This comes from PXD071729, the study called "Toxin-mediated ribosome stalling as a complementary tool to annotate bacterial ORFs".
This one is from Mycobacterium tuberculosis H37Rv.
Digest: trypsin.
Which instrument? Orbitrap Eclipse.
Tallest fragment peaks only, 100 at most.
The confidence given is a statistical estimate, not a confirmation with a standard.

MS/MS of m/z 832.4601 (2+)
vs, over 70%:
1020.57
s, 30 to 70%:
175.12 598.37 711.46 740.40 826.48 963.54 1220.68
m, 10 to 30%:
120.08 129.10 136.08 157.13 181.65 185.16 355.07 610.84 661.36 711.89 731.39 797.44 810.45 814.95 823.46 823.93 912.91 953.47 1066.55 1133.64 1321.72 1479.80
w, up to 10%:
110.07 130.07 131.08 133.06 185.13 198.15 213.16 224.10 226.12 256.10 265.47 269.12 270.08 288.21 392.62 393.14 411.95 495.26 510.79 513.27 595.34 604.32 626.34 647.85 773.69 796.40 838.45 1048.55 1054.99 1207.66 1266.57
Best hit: AIGTTSLGHDLPNVLR
Conf.: confident
Molecular formula: C72H122N22O23
Theoretical neutral mass: 1662.9053 Da
Explained intensity: 70%
Bond coverage: 12 of 15
Source protein: Uncharacterized protein Rv2715 (Rv2715, P9WNH3)
Residues: 181-196
Protein's organism: Mycobacterium tuberculosis
Precursor neutral mass: 1662.906 Da
Peak identities: H immonium at 110.07; a2 at 157.13; y1 at 175.12; b2 at 185.13; int VL-CO at 185.16; int VL at 213.16; y2 at 288.21; y9^2+ at 510.79; b6-H2O at 513.27; y5 at 598.37; y11^2+ at 610.84; y12^2+ at 661.36; y6 at 711.46; y13^2+ at 711.89; y14-H2O^2+ at 731.39; y14^2+ at 740.40; a9 at 810.45; prec-H2O^2+ at 823.46; y7 at 826.48; b9 at 838.45; b10 at 953.47; y8 at 963.54; y9 at 1020.57; b11-H2O at 1048.55; b11 at 1066.55; y10 at 1133.64; y11 at 1220.68; y12 at 1321.72; y14 at 1479.80